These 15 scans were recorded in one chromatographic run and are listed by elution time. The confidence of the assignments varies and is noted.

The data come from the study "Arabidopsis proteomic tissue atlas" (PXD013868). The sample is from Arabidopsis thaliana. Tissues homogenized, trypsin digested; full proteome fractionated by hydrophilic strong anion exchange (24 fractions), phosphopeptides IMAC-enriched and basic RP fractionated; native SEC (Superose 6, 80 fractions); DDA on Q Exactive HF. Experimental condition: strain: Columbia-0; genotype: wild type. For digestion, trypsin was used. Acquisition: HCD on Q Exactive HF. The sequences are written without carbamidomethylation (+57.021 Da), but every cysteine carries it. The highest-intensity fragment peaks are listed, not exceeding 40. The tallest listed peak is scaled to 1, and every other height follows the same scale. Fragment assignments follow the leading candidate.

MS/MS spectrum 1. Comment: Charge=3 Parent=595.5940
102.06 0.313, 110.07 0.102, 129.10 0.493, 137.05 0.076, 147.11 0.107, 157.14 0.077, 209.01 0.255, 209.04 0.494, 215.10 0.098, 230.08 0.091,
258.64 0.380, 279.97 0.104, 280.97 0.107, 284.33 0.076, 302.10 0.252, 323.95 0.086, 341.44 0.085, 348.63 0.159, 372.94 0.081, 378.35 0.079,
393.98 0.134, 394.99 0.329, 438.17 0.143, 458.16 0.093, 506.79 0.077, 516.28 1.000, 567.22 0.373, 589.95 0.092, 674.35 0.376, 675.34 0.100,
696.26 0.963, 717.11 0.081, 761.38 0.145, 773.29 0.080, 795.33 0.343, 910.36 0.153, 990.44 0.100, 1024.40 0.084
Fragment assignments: 147.11 y1, 516.28 y5, 258.64 y5++, 674.35 y7, 761.38 y8, 990.44 y10, 438.17 b4, 567.22 b5, 696.26 b6, 348.63 b6++, 795.33 b7, 910.36 b8, 1024.40 b9, 129.10 y1-H2O, 215.10 int VD, 230.08 int DN, 102.06 imm(E), 110.07 imm(H)
Plausible peptides:
#1 HGENEEVDNSGTPSQGK	very strong, 99%
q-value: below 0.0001 | Order not shown by the fragments: H1-N4, G11-T12, P13-G16

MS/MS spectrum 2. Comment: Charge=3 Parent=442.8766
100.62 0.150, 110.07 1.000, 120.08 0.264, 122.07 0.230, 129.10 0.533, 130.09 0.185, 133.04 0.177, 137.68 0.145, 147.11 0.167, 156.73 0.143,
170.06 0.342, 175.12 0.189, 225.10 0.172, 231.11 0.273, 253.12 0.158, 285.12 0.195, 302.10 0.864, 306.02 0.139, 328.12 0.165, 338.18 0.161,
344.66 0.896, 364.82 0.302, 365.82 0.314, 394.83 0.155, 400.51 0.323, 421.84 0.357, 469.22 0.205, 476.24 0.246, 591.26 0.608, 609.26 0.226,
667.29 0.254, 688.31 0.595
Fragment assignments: 147.11 y1, 476.24 y4, 591.26 y5, 688.31 y6, 344.66 y6++, 338.18 b3, 129.10 y1-H2O, 130.09 y1-NH3, 328.12 int PDD, 110.07 imm(H)
Plausible peptides:
#1 LSHEATPDDVDK	strong, 90%
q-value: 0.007 | Order not shown by the fragments: L1-H3, E4-T6, D9-D11

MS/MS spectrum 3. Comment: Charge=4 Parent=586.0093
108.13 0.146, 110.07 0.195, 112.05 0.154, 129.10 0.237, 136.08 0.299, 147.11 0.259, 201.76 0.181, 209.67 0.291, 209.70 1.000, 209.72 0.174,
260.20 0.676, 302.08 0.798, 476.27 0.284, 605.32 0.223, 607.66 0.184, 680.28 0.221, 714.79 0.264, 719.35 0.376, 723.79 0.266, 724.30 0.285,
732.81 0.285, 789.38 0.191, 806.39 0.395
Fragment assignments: 147.11 y1, 260.20 y2, 476.27 y4, 605.32 y5, 719.35 y6, 806.39 y7, 732.81 b13++, 129.10 y1-H2O, 680.28 b12-H2O++, 723.79 b13-H2O++, 724.30 b13-NH3++, 110.07 imm(H), 136.08 imm(Y)
Plausible peptides:
#1 YNEHRDTAESSSSASNETDLK	strong, 90%
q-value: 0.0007 | Order not shown by the fragments: Y1-S13, T18-D19

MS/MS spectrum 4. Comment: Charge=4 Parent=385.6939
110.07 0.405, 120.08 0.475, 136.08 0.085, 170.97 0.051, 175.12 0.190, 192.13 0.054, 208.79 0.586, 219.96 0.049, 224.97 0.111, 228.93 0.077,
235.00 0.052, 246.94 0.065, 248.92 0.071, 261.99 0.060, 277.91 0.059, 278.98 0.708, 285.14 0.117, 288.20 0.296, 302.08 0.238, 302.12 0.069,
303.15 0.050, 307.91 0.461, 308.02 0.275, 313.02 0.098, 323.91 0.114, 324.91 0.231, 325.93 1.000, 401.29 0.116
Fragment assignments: 175.12 y1, 288.20 y2, 401.29 y3, 285.14 b2, 110.07 imm(H), 120.08 imm(F)
Plausible peptides:
#1 FHSKEEHDELLR	strong, 90%
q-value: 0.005 | Order not shown by the fragments: F1-H2, S3-E9

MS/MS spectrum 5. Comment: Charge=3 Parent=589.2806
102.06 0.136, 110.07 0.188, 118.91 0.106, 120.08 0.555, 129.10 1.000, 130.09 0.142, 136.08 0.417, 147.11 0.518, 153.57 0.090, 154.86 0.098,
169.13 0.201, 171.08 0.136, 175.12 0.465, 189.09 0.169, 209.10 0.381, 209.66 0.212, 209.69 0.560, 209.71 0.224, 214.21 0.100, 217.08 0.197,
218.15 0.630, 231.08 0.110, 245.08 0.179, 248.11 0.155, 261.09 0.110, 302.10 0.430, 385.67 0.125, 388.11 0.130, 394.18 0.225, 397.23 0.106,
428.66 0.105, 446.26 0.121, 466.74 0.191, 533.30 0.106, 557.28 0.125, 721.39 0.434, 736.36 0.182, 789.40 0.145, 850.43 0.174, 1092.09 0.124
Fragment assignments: 147.11 y1, 218.15 y2, 446.26 y4, 721.39 y6, 850.43 y7, 394.18 b7++, 129.10 y1-H2O, 130.09 y1-NH3, 385.67 b7-NH3++, 302.10 int DGE, 102.06 imm(E), 120.08 imm(F)
Plausible peptides:
#1 KNKDGEDEEFQIDAK	strong, 90%
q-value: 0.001 | Order not shown by the fragments: K1-D7, F10-Q11, I12-D13

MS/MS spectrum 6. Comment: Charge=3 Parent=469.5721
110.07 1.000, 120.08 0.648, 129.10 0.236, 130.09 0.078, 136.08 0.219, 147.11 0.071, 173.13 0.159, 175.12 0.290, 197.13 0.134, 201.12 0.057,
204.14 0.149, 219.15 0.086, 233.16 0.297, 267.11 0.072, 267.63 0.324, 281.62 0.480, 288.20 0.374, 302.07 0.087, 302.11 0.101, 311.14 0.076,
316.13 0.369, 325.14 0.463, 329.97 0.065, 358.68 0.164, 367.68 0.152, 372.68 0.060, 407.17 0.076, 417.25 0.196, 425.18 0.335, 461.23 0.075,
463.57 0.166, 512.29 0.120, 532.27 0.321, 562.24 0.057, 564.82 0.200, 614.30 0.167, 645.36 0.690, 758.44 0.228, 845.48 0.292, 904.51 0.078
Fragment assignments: 175.12 y1, 288.20 y2, 417.25 y3, 532.27 y4, 645.36 y5, 758.44 y6, 845.48 y7, 267.11 b2, 425.18 b4, 562.24 b5, 281.62 b5++, 325.14 b6++, 407.17 b4-H2O, 316.13 b6-H2O++, 372.68 b7-H2O++, 463.57 precursor-H2O+++, 173.13 int SI-CO, 201.12 int SI, 110.07 imm(H)
Plausible peptides:
#1 HESAHSILDELR	very strong, 99%
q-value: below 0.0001 | Order not shown by the fragments: H1-E2, S3-A4

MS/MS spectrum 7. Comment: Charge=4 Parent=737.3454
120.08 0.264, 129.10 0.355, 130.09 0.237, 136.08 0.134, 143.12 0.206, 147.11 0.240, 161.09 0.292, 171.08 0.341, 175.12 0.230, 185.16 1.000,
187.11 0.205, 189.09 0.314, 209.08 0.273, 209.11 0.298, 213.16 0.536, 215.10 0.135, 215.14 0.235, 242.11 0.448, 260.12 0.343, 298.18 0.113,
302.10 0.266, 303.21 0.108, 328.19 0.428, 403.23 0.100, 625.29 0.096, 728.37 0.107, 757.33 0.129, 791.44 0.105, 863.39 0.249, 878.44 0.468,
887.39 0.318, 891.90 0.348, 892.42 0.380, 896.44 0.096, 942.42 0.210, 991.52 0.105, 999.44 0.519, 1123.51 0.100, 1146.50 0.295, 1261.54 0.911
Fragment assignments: 147.11 y1, 303.21 y2, 892.42 y8, 863.39 y23+++, 189.09 b2, 260.12 b3, 129.10 y1-H2O, 130.09 y1-NH3, 171.08 b2-H2O, 242.11 b3-H2O, 161.09 a2
Plausible peptides:
#1 TSAVDVEGIVNHVETDECVSACGVDRK	strong, 90%
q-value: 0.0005 | Order not shown by the fragments: T1-S2, D5-V19, S20-D25

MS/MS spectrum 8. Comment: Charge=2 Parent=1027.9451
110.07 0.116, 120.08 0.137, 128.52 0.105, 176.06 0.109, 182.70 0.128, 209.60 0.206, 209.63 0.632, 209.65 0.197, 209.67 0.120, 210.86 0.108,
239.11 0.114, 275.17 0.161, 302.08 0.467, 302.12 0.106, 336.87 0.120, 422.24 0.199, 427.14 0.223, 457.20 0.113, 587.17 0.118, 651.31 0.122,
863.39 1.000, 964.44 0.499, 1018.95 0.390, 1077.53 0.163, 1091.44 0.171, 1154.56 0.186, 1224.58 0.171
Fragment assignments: 275.17 y3, 422.24 y4, 651.31 y6, 863.39 y8, 964.44 y9, 1077.53 y10, 1224.58 y11, 427.14 b3, 587.17 b4, 1091.44 b8, 1018.95 precursor-H2O++, 110.07 imm(H), 120.08 imm(F)
Plausible peptides:
#1 ECHCMLFLTPDNDFAGK	very strong, 99%
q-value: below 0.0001 | Order not shown by the fragments: E1-H3, M5-L6, P10-D11, N12-D13, A15-K17

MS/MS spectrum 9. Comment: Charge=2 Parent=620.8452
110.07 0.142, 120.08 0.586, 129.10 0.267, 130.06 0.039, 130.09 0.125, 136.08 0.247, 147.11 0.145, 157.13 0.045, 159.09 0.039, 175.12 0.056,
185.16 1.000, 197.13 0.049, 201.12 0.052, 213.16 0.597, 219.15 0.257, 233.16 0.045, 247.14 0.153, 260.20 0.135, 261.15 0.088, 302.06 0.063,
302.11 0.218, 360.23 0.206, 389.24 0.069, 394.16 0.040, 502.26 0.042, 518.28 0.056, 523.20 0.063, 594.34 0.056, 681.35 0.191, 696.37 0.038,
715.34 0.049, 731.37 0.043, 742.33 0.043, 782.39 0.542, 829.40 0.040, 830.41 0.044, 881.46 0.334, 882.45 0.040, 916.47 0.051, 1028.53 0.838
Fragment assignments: 147.11 y1, 260.20 y2, 389.24 y3, 518.28 y4, 681.35 y5, 782.39 y6, 881.46 y7, 1028.53 y8, 213.16 b2, 360.23 b3, 129.10 y1-H2O, 130.09 y1-NH3, 185.16 a2, 201.12 int VT, 219.15 int FV-CO, 247.14 int FV, 394.16 int TYE, 523.20 int TYEE, 120.08 imm(F), 136.08 imm(Y)
Plausible peptides:
#1 VLFVTYEELK	very strong, 99%
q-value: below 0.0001 | Order not shown by the fragments: V1-L2

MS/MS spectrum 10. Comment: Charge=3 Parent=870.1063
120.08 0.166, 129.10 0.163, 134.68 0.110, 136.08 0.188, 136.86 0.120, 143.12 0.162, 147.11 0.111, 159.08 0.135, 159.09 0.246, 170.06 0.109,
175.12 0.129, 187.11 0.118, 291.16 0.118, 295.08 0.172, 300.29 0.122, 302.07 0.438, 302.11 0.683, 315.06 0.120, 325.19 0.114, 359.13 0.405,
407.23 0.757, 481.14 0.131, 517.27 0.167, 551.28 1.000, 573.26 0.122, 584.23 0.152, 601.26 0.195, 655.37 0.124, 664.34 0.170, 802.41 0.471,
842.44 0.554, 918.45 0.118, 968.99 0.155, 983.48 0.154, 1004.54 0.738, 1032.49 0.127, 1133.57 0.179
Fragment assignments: 147.11 y1, 291.16 y3, 551.28 y5, 842.44 y17++, 1004.54 y20++, 302.11 b2, 359.13 b3, 601.26 b5, 129.10 y1-H2O, 187.11 y2-NH3, 664.34 y13-H2O++, 573.26 a5, 159.08 int TG, 325.19 int PNL, 136.08 imm(Y), 159.09 imm(W)
Plausible peptides:
#1 WDGLEPNLPAVATGSHIDAIPYSGK	strong, 90%
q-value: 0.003 | Order not shown by the fragments: W1-D2, L4-E5, P6-L8, P9-I20, P21-Y22, S23-G24

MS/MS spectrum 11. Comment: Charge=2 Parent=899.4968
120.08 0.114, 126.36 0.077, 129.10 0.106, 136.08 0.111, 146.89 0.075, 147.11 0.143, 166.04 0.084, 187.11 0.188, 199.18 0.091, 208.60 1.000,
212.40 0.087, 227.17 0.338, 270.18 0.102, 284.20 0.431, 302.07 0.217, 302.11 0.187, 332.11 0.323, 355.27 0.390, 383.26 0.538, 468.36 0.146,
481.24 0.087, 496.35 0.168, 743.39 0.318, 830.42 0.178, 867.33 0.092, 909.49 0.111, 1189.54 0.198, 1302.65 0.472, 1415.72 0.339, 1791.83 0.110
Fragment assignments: 147.11 y1, 743.39 y6, 830.42 y7, 1302.65 y11, 1415.72 y12, 227.17 b2, 284.20 b3, 383.26 b4, 496.35 b5, 129.10 y1-H2O, 199.18 a2, 355.27 a4, 468.36 a5, 270.18 int LGV
Plausible peptides:
#1 LLGVILEETSPEELQK	very strong, 99%
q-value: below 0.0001 | Order not shown by the fragments: L6-T9, P11-Q15

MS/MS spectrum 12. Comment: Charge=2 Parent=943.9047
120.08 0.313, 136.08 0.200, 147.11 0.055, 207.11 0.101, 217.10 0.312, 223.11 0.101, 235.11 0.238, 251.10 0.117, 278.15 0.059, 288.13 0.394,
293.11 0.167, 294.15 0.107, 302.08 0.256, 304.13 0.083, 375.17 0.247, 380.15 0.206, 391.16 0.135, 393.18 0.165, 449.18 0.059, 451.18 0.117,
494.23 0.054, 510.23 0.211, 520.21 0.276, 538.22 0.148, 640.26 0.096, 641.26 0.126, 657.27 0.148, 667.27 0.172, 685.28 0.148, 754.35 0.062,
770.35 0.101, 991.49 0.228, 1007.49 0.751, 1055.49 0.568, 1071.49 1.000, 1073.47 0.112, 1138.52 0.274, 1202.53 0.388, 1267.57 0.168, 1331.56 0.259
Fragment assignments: 147.11 y1, 294.15 y2, 510.23 y4, 657.27 y5, 770.35 y6, 1071.49 y9, 1202.53 y10, 1331.56 y11, 235.11 b2, 393.18 b4, 685.28 b6, 1007.49 y9-CH4SO, 1267.57 y11-CH4SO, 217.10 b2-H2O, 288.13 b3-H2O, 375.17 b4-H2O, 667.27 b6-H2O, 207.11 a2, 278.15 a3, 223.11 int SY-CO, 251.10 int SY, 293.11 int YE, 380.15 int SYE, 451.18 int ASYE, 120.08 imm(F), 136.08 imm(Y)
Plausible peptides:
#1 FSASYEMPGFLM(+15.99)SEM(+15.99)K	weak, 50%
#2 FSASYEM(+15.99)PGFLMSEM(+15.99)K	very weak, 25%
#3 FSASYEM(+15.99)PGFLM(+15.99)SEMK	very weak, 25%

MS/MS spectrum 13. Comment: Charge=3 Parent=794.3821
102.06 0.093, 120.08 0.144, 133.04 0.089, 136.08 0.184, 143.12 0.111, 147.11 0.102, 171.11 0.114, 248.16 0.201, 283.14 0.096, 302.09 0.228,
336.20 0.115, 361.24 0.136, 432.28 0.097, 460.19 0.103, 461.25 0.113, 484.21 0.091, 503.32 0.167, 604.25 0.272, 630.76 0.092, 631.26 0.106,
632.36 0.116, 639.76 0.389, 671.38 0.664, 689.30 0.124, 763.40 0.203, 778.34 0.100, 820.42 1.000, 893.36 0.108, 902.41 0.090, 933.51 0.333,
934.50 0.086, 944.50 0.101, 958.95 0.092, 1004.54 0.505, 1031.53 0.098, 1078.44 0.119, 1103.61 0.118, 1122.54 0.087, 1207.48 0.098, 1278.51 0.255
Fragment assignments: 147.11 y1, 248.16 y2, 361.24 y3, 432.28 y4, 503.32 y5, 632.36 y6, 763.40 y7, 820.42 y8, 933.51 y9, 1004.54 y10, 1103.61 y11, 778.34 b6, 893.36 b7, 1078.44 b9, 1207.48 b10, 604.25 b10++, 1278.51 b11, 639.76 b11++, 689.30 b12++, 630.76 b11-H2O++, 631.26 b11-NH3++, 143.12 int AV-CO, 171.11 int AV, 102.06 imm(E), 120.08 imm(F), 133.04 imm(C(cam)), 136.08 imm(Y)
Plausible peptides:
#1 GFCHLYDGQEAVAIGMEAAITK	very strong, 99%
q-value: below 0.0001 | Order not shown by the fragments: G1-Y6, G8-Q9

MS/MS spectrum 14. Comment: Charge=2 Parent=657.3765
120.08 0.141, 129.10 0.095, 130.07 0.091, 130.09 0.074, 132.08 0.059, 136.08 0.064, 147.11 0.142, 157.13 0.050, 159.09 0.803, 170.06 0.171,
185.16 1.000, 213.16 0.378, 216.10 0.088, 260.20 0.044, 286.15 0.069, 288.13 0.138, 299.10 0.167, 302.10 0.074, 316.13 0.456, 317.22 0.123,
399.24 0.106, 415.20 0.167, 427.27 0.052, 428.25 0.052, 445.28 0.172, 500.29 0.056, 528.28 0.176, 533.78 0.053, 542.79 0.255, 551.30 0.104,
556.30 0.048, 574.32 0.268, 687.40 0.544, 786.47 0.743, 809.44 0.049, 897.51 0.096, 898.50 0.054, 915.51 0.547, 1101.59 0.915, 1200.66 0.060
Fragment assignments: 147.11 y1, 260.20 y2, 317.22 y3, 445.28 y4, 574.32 y5, 687.40 y6, 786.47 y7, 915.51 y8, 1101.59 y9, 551.30 y9++, 1200.66 y10, 213.16 b2, 399.24 b3, 528.28 b4, 129.10 y1-H2O, 130.09 y1-NH3, 427.27 y4-H2O, 428.25 y4-NH3, 556.30 y5-H2O, 897.51 y8-H2O, 542.79 y9-NH3++, 185.16 a2, 500.29 a4, 286.15 int VW, 288.13 int WE-CO, 316.13 int WE, 415.20 int VWE, 159.09 imm(W)
Plausible peptides:
#1 LVWEVLEQGLK	very strong, 99%
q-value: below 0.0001 | Order not shown by the fragments: none

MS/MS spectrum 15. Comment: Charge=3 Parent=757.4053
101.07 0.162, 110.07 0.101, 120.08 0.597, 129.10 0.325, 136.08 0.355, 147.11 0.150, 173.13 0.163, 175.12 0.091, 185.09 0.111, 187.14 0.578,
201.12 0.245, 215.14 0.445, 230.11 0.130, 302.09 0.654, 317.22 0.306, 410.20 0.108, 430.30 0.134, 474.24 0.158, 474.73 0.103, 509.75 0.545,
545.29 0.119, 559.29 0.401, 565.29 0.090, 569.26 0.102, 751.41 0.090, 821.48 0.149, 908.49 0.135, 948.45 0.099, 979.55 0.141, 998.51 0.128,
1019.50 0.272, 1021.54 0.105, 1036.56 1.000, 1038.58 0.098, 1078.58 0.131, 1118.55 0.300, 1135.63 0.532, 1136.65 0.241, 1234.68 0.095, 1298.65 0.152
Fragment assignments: 147.11 y1, 317.22 y3, 430.30 y4, 821.48 y7, 979.55 y9, 1036.56 y10, 230.11 b2, 129.10 y1-H2O, 569.26 b5-H2O, 410.20 b7-H2O++, 474.24 b8-H2O++, 474.73 b8-NH3++, 509.75 b9-H2O++, 1118.55 b10-NH3, 559.29 b10-H2O++, 101.07 a1, 751.41 precursor-H2O+++, 187.14 int TL-CO, 215.14 int TL, 110.07 imm(H), 136.08 imm(Y)
Plausible peptides:
#1 QTLEDIHQAVVGSAYEVIGLK	strong, 90%
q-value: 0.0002 | Order not shown by the fragments: Q1-T2, L3-V11, S13-A14, Y15-V17, G19-L20